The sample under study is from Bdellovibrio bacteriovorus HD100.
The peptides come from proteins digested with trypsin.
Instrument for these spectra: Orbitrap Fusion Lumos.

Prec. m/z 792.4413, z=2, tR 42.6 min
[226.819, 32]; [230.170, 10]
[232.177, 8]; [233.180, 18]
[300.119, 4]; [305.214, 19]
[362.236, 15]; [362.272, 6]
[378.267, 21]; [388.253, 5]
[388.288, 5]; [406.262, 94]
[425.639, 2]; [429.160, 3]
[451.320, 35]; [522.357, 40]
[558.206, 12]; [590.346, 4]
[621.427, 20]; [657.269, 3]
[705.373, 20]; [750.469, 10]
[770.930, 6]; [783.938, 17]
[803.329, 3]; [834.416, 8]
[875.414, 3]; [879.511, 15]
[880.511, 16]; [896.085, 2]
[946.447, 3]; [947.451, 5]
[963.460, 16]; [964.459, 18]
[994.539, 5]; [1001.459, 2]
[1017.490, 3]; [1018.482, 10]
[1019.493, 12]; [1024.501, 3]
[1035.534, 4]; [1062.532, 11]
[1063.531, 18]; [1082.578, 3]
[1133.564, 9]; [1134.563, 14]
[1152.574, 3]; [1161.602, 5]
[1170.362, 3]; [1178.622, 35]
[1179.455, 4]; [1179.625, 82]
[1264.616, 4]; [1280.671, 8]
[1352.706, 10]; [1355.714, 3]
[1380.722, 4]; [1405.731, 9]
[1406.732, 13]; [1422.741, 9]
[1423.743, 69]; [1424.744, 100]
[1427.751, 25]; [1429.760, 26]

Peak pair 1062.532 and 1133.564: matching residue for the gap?
The gap amounts to 71.032; the matching residue is alanine (A) at residue mass 71.037.

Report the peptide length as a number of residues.
It contains 9 residues.

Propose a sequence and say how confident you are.
[+304.2071]-TPSDEEVAK[+304.2071] 99%

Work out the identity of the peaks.
406.262 b1+, 522.357 y2+, 1178.622 y8+, 451.320 y1+, 378.267 a1+, 705.373 b4+, 621.427 y3+, 305.214 cleaved tag, 964.459 b6+ isotope, 880.511 y5+ isotope, 963.460 b6+, 879.511 y5+, 558.206 internal PSDEE, 1062.532 b7+, 750.469 y4+, 1133.564 b8+, 834.416 b5+, 1161.602 y8-NH3+, 994.539 y6+, 590.346 b3+, 300.119 internal PSD, 429.160 internal PSDE, 657.269 internal PSDEEV

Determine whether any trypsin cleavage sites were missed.
Missed cleavages: none.